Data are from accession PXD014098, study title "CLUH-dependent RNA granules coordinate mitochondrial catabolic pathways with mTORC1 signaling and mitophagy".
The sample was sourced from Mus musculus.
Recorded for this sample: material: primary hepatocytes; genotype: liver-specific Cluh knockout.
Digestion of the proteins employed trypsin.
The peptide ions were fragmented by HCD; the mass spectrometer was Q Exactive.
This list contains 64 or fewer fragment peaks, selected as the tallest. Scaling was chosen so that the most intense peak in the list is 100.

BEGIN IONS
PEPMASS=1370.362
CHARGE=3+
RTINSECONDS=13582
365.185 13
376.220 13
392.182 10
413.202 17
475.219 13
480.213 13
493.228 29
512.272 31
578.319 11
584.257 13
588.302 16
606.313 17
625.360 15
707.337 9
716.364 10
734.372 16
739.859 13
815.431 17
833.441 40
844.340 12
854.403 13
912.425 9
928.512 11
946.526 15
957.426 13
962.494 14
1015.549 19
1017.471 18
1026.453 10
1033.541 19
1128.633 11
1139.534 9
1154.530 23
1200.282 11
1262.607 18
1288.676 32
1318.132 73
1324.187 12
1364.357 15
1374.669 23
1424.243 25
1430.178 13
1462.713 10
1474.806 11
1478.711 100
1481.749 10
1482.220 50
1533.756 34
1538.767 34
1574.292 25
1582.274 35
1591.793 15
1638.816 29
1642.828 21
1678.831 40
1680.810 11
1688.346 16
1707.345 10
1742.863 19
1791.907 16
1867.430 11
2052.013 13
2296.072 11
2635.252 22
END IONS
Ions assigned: 365.185 -> y3, 392.182 -> int LYD, 475.219 -> b4-18, 480.213 -> y4, 493.228 -> b4, 578.319 -> a5, 584.257 -> int PEIED, 588.302 -> b5-18, 606.313 -> b5, 707.337 -> y6, 716.364 -> b6-18, 734.372 -> b6, 739.859 -> y12^2, 815.431 -> b7-18, 833.441 -> b7, 854.403 -> y7, 928.512 -> b8-18, 946.526 -> b8, 1015.549 -> b9-18, 1017.471 -> y8, 1128.633 -> b10-18, 1139.534 -> y19-18^2, 1154.530 -> y9, 1318.132 -> y22^2, 1364.357 -> precursor-18^3, 1374.669 -> y23^2, 1430.178 -> y24-17^2, 1474.806 -> b13, 1478.711 -> y12, 1482.220 -> y25^2, 1538.767 -> y26^2, 1582.274 -> y27^2, 1591.793 -> y13, 1638.816 -> y28^2, 1678.831 -> y14, 1688.346 -> y29^2, 1791.907 -> y15, 2052.013 -> y17, 2296.072 -> y19, 2635.252 -> y22
Best candidate: TLYDIQVLSLSQLPEIEDMEISLPNIHYFNIDMSK
Confidence in the match: near certain, 99%
Modifications: none
Molecular formula: C185H290N42O59S2
Monoisotopic mass: 4108.0425 Da
Explained intensity: 68%
Backbone bonds with an ion: 21 of 34
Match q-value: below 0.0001
Protein: Uricase (Uox, P25688)
Position in protein: 237-271
Species: Mus musculus